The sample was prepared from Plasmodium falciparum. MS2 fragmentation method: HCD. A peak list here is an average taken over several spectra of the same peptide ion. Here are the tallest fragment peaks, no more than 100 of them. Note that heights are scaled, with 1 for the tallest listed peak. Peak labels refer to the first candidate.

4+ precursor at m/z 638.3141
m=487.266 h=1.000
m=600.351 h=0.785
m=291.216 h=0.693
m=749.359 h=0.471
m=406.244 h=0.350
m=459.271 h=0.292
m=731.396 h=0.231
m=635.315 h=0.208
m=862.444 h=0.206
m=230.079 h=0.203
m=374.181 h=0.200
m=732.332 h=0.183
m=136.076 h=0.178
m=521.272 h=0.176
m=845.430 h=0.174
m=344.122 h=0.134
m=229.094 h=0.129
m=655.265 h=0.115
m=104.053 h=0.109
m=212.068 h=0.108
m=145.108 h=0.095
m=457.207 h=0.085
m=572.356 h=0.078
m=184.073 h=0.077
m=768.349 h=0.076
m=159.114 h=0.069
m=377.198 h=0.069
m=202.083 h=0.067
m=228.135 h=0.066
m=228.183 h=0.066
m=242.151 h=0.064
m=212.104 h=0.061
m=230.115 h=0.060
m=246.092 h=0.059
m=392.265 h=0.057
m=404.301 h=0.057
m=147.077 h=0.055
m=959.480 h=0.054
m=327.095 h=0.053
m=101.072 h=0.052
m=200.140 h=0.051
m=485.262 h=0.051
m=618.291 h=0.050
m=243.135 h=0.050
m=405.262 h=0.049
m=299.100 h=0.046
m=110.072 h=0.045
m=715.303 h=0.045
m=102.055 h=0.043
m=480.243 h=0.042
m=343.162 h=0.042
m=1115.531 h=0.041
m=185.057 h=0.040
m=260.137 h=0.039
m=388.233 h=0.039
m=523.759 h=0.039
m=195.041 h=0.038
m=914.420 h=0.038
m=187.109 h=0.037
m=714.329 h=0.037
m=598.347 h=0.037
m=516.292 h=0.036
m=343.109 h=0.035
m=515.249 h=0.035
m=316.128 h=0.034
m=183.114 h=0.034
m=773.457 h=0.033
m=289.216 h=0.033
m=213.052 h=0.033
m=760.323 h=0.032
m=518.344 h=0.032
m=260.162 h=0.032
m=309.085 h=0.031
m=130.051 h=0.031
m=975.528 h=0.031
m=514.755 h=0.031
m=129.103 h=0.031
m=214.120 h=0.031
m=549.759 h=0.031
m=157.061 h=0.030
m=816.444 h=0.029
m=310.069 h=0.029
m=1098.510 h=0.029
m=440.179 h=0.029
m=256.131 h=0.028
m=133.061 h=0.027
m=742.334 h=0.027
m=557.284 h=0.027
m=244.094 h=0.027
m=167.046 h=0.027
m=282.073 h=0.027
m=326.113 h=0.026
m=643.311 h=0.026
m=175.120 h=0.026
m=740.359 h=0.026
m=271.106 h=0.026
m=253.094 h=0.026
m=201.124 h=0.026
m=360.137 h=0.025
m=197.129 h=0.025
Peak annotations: 291.216: y1 +K(itraq4); 406.244: y2 +D; 521.272: y3 +D; 635.315: y4 +N; 749.359: y5 +N; 862.444: y6 +L; 975.528: y7 +L; 260.137: b1 +(itraq4)-D; 374.181: b2 +N; 487.266: b3 +L; 600.351: b4 +I; 731.396: b5 +M; 845.430: b6 +N; 959.480: b7 +N; 388.233: y2-H2O; 618.291: y4-NH3; 732.332: y5-NH3; 1115.531: b9-H2O; 459.271: a3; 572.356: a4; 159.114: int(SV-CO); 184.073: int(NS-H2O); 187.109: int(SV); 200.140: int(NL-CO); 202.083: int(NS); 214.120: int(VN); 228.135: int(NL); 229.094: int(NN); 230.079: int(ND); 246.092: int(MN); 316.128: int(NNS); 343.162: int(DNL); 344.122: int(NDN); 360.137: int(MNN); 457.207: int(NDNL); 104.053: Imm-M; 145.108: cleaved tag
Top hit: (itraq4)-DNLIMNNSSVNDNLLNNDDK(itraq4)
Confidence: confident, 99%
Also possible: n/a
PTMs: an iTRAQ 4-plex tag on the N-terminus and an iTRAQ 4-plex tag on K20
Molecular formula: C98[13C]6H172N30[15N]2O40S
Bond coverage: 14 of 19
Residues the ladder does not order: S8-N13